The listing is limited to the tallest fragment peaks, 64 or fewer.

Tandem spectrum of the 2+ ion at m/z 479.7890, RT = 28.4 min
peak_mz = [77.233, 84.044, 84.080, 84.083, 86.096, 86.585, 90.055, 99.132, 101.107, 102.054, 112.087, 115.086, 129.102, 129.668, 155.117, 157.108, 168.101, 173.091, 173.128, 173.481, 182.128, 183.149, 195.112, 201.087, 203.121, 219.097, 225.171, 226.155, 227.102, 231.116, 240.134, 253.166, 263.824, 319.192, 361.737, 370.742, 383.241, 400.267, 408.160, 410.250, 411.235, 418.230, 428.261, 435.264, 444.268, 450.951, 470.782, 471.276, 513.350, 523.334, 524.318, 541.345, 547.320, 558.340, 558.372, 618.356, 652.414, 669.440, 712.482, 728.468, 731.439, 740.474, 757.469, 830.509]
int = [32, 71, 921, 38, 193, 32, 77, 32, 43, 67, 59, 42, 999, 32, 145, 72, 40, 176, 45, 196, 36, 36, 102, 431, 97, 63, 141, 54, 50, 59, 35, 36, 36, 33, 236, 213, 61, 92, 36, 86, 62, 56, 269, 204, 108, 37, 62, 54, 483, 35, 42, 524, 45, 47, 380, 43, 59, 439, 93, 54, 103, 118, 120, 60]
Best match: RLASIKAEA
Certainty: 99%
Modifications: none
Calculated monoisotopic mass: 957.5607 Da
Precursor error: +2.8 ppm
Share of listed intensity explained: 58%
Bonds covered: 5 of 8
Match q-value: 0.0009
Species: Homo sapiens
Residues the ladder does not order: R1-S4
Peak annotations: {"Imm-K-NH3": 84.080, "b5": 541.345, "a5": 513.350, "b6": 669.440, "y2-H2O": 201.087, "b4": 428.261, "b7-H2O++": 361.737, "b7++": 370.742, "b8++": 435.264, "Imm-L/I": 86.096, "b7": 740.474, "a7": 712.482, "a4": 400.267, "b4-H2O": 410.250, "y1": 90.055, "Imm-E-H2O": 84.044, "Imm-E": 102.054, "y2": 219.097, "b4-NH3": 411.235, "parent-H2O++": 470.782, "Imm-R-NH3": 112.087, "b6-NH3": 652.414, "y4": 418.230, "parent-NH3++": 471.276, "Imm-K": 101.107, "b5-NH3": 524.318, "b2-NH3": 253.166, "b5-H2O": 523.334}

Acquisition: Derived from Homo sapiens. Sample conditions: run type: fraction series; strain: SK-N-MC expressing HLA-A*02:01; material: cells; health: Ewing sarcoma; treatment: interferon gamma; dose: 100 IU/mL; time: 24 h; extract: HLA class I peptides (bb7.2 immunoprecipitation); fraction: 2. Proteolytic digestion was not part of the sample preparation. Acquisition: HCD on Orbitrap Fusion.